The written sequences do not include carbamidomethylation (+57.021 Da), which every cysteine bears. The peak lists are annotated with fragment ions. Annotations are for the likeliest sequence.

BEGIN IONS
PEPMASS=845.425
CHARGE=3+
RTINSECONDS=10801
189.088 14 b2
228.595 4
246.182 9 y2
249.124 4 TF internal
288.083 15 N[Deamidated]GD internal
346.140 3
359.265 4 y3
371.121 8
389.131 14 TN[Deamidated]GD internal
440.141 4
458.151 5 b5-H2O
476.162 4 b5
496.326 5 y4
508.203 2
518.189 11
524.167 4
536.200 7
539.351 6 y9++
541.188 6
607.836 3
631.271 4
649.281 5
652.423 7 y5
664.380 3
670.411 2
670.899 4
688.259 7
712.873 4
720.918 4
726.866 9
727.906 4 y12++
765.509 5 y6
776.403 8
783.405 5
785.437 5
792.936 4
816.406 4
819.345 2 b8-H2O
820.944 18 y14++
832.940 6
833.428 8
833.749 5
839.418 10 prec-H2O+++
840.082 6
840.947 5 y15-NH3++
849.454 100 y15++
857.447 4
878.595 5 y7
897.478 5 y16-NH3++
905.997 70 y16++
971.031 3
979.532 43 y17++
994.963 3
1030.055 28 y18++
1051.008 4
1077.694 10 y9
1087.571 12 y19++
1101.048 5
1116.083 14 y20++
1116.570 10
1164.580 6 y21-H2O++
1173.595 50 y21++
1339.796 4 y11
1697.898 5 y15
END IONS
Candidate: STN[Deamidated]GDTFLGGEDFDQALLRHIVK
Match probability: 98%
Chemical formula: C111H172N30O38
Monoisotopic mass: 2533.2449 Da
Cleavages seen: 17 of 22
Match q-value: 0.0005
From protein: Stress-70 protein, mitochondrial (Hspa9, P38647)
Protein positions: 266-288
Observed mass: 2533.253 Da

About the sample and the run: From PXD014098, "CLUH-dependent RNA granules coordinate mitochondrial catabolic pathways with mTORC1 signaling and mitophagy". Taxon: Mus musculus. Proteins extracted in 4% SDS, acetone precipitated, reduced/alkylated, LysC/trypsin digested, SDB-RPS StageTip desalted; Easy nLC 1000 with 50 cm C18 column, 240 min gradient, Q Exactive Plus DDA top10 HCD; MaxQuant LFQ. Conditions of this sample: material: primary hepatocytes; genotype: liver-specific Cluh knockout. Peptides were produced with trypsin as the protease. The method of fragmentation was HCD.